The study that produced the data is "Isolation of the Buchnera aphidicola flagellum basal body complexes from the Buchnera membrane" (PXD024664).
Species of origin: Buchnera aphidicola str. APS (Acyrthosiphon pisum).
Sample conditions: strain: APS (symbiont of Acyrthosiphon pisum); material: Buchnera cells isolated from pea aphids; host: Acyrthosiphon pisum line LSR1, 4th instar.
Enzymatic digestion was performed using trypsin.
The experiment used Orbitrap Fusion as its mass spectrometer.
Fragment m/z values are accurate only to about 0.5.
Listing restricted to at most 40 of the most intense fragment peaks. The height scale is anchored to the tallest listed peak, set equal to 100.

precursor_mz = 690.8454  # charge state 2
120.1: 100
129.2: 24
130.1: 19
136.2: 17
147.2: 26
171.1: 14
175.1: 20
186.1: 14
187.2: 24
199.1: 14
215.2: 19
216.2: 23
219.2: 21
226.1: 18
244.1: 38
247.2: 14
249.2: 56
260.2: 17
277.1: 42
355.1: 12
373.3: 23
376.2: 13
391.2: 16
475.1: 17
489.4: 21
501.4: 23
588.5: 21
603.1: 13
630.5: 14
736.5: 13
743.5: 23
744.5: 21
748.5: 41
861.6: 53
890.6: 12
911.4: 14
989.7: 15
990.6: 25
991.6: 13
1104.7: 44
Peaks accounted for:
147.2: y1
373.3: y3
501.4: y4
588.5: y5
748.5: y6
861.6: y7
990.6: y8
1104.7: y9
277.1: b2
391.2: b3
129.2: y1-H2O
249.2: a2
260.2: y2 or b2-NH3
991.6: y8 isotope
First choice: FENELC[Carbamidomethyl]SQLLK
Est. probability: 99%
Modified residues: carbamidomethylation on C6
Calculated mass: 1379.6755 Da
Explained intensity: 44%
Backbone bonds with an ion: 8 of 10
Order taken from the database: F1-E2